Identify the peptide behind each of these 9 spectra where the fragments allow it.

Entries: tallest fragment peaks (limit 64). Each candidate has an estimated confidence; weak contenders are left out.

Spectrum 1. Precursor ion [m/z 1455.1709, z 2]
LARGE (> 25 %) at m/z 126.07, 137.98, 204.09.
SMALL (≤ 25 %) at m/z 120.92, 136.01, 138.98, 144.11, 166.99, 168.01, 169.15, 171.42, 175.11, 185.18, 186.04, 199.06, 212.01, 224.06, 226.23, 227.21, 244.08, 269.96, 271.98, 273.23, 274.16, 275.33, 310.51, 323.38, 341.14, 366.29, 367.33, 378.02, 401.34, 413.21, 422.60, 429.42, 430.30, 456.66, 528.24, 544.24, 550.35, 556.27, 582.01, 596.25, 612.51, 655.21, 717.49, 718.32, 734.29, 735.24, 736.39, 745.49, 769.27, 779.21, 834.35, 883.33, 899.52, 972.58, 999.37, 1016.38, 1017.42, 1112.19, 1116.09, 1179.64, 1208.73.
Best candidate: unassigned
Observed mass: 2908.327 Da

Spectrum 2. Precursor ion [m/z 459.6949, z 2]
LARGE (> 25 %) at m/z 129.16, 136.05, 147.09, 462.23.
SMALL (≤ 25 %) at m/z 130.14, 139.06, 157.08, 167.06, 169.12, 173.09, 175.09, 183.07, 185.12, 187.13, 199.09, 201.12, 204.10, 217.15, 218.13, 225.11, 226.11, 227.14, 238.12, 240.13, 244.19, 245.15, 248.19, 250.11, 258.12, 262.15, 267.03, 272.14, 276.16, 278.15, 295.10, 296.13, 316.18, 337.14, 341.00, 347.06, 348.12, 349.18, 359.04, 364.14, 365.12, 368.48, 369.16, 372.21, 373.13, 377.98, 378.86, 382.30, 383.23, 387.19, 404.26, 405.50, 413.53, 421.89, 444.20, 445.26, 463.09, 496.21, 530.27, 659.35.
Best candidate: unknown
Observed mass: 917.375 Da

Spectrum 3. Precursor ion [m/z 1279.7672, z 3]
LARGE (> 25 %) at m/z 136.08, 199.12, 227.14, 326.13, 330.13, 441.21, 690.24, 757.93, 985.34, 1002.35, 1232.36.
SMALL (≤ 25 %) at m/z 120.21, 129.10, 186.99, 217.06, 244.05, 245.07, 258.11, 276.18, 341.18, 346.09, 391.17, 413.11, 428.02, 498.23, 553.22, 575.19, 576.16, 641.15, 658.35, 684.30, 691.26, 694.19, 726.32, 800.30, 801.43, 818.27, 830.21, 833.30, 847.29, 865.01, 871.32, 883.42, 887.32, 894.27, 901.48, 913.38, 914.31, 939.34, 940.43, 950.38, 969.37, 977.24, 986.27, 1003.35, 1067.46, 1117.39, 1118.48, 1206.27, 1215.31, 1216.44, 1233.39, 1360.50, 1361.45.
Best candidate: unassigned
Observed mass: 3836.280 Da

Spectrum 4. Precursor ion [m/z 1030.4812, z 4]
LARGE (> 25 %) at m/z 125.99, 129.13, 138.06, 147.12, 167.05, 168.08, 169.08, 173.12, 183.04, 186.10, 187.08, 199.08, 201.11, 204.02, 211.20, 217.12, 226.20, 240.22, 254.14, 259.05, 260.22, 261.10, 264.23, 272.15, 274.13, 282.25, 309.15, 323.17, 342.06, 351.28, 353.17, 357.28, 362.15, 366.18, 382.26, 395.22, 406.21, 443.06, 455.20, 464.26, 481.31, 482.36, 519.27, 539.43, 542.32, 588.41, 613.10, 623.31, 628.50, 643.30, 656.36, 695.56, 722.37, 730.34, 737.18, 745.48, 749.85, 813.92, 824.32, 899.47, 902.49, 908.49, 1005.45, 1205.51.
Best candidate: no reliable match
Observed mass: 4117.896 Da

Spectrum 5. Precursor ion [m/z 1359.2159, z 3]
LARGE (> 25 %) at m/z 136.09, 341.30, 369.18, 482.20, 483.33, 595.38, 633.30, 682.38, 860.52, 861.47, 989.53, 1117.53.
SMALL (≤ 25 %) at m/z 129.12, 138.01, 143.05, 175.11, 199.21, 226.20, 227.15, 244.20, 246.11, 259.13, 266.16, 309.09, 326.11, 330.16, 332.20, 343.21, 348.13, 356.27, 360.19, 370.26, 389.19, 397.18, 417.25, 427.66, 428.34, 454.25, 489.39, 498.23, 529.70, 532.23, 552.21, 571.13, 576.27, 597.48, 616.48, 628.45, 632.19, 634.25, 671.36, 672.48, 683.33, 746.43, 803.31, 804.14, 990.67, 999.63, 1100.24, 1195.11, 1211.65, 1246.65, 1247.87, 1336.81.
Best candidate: no confident match
Observed mass: 4074.626 Da

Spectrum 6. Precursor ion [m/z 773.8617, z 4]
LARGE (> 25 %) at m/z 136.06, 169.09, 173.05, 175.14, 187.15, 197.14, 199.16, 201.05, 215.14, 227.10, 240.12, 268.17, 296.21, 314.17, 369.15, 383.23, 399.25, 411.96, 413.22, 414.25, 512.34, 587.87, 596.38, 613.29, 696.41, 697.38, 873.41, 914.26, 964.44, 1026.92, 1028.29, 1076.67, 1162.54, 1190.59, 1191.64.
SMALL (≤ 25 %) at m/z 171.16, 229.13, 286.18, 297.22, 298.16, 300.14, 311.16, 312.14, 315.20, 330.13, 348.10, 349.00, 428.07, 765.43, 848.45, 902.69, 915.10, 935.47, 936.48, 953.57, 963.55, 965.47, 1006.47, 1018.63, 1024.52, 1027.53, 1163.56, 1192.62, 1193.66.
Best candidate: no reliable match
Observed mass: 3091.418 Da

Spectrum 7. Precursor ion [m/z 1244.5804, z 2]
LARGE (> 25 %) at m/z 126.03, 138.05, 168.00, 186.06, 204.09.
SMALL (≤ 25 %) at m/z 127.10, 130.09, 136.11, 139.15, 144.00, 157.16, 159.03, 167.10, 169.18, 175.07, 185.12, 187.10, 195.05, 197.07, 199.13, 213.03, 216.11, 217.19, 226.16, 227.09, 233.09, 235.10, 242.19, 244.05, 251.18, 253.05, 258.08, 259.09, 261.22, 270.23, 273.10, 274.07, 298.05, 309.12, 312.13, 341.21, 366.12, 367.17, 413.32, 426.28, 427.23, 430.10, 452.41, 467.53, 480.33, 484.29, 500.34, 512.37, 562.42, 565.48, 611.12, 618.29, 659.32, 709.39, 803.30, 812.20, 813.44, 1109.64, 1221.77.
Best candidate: unidentified
Observed mass: 2487.146 Da

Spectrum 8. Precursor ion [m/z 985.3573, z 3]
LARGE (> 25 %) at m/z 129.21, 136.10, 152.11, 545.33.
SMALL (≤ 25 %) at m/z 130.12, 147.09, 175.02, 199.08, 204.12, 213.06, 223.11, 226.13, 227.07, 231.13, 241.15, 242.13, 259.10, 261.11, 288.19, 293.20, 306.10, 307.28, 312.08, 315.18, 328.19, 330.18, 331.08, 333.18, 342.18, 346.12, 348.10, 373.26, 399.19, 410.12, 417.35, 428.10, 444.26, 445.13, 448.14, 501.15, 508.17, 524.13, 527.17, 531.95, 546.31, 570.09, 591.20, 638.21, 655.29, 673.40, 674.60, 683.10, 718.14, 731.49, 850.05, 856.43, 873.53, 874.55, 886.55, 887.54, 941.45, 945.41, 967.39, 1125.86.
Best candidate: EESYES[Phospho]S[Phospho]GEHESLT[Phospho]M[Oxidation]ESLKPDEGK (long shot, 20%) / EESYES[Phospho]S[Phospho]GEHES[Phospho]LTM[Oxidation]ESLKPDEGK (long shot, 15%) / EESYES[Phospho]S[Phospho]GEHESLTM[Oxidation]ES[Phospho]LKPDEGK (long shot, 5%) / EESYES[Phospho]SGEHES[Phospho]LT[Phospho]M[Oxidation]ESLKPDEGK (long shot, 5%)
Observed mass: 2953.050 Da
Fragment annotation (top candidate): 147.09 y1 +K; 204.12 y2 +G; 333.18 y3 +E; 448.14 y4 +D; 545.33 y5 +P; 673.40 y6 +K; 873.53 y8 +SL; 259.10 b2 +EE; 346.12 b3 +S; 638.21 b5 +YE; 129.21 y1-H2O; 315.18 y3-H2O; 527.17 y5-H2O; 655.29 y6-H2O; 856.43 y8-NH3; 850.05 y15-H3PO4++; 241.15 b2-H2O; 328.19 b3-H2O; 231.13 a2; 136.10 imm Y; 546.31 y5 isotope; 874.55 y8 isotope

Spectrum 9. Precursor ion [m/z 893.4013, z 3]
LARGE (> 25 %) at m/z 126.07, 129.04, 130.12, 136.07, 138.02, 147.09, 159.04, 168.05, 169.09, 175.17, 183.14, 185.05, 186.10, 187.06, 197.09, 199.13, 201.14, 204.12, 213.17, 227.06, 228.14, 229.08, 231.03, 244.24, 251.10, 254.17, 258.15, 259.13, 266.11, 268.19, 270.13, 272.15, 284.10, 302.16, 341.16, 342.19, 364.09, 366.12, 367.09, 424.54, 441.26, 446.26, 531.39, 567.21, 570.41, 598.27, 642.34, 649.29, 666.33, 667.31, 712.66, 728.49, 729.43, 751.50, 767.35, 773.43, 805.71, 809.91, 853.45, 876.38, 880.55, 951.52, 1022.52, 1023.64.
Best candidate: unknown
Observed mass: 2677.182 Da

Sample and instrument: Taxon: Mus musculus. For these measurements the instrument was Orbitrap Fusion Lumos. Low-resolution MS/MS; allow 0.5 m/z on fragment masses.